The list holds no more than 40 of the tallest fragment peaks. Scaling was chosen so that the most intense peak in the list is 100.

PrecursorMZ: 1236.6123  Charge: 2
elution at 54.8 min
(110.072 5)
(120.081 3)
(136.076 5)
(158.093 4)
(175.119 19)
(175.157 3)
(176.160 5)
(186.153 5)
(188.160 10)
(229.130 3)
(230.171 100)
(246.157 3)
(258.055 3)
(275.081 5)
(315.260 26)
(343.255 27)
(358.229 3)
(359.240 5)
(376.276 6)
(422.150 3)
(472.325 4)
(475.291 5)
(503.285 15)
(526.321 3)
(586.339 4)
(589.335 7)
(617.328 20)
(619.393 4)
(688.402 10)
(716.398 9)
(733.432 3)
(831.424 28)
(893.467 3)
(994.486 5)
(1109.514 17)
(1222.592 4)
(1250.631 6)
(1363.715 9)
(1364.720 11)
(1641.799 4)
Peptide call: [TMT6plex]-IC[Carbamidomethyl]NVDYDIGATQC[Carbamidomethyl]NFILAR - secure
Modified residues: a TMT 6/10/11-plex tag on the N-terminus, carbamidomethylation on C2 and carbamidomethylation on C13
Chemical formula: C104[13C]4H171N28[15N]O33S2
Precursor mass error: -1.6 ppm
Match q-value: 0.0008
From protein: Adipocyte enhancer-binding protein 1 (Aebp1, Q640N1)
Protein positions: 957-975
Neutral mass: 2471.210 Da
Order not shown by the fragments: G9-Q12
Assigned peaks: y1 at 175.119 | y2 at 246.157 | y3 at 359.240 | y4 at 472.325 | y5 at 619.393 | y6 at 733.432 | y7 at 893.467 | y11 at 1250.631 | y12 at 1363.715 | y14 at 1641.799 | b1 at 343.255 | b2 at 503.285 | b3 at 617.328 | b4 at 716.398 | b5 at 831.424 | b6 at 994.486 | b7 at 1109.514 | b8 at 1222.592 | y1-NH3 at 158.093 | y2-NH3 at 229.130 | a1 at 315.260 | a2 at 475.291 | a3 at 589.335 | a4 at 688.402 | internal C[Carbamidomethyl]N at 275.081 | internal C[Carbamidomethyl]NF at 422.150 | Imm-F at 120.081 | Imm-Y at 136.076 | whole tag at 230.171 | y12 13C at 1364.720

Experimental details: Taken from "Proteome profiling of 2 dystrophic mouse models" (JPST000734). The sample was sourced from Mus musculus. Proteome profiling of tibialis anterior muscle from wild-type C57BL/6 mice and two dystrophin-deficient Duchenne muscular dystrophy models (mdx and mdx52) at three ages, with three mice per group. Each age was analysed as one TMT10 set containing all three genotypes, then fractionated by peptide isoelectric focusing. For digestion, trypsin was used. The instrument was Q Exactive, and the fragmentation method was HCD.